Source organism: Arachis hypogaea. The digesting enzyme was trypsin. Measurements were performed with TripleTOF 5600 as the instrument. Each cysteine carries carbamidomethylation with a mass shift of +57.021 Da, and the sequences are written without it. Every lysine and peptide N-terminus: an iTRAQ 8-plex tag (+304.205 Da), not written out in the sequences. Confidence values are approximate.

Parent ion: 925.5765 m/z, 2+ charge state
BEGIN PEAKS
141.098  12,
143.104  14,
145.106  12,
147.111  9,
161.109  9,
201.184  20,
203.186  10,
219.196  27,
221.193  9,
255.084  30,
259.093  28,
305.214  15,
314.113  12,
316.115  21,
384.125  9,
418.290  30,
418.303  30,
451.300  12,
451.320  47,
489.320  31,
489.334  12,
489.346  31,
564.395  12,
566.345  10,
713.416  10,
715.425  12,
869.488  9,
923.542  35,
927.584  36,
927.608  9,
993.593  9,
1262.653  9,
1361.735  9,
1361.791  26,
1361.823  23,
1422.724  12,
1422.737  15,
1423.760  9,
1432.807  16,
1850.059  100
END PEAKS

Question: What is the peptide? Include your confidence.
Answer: LAPELVPIFDK
Assignment confidence: secure, 99%
Also possible: none

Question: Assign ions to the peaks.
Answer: 305.214 = cleaved tag; 418.303 = b1; 451.320 = y1; 489.334 = b2; 566.345 = y2; 713.416 = y3; 715.425 = b4; 923.542 = y5; 927.584 = b6; 1361.791 = y9

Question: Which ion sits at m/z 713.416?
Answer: The signal at m/z 713.416 is annotated y3: the last 3 residues (FDK), charge 1+.

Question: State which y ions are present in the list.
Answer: y1, y2, y3, y5 and y9.

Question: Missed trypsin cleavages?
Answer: It has none.

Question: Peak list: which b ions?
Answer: b1, b2, b4 and b6.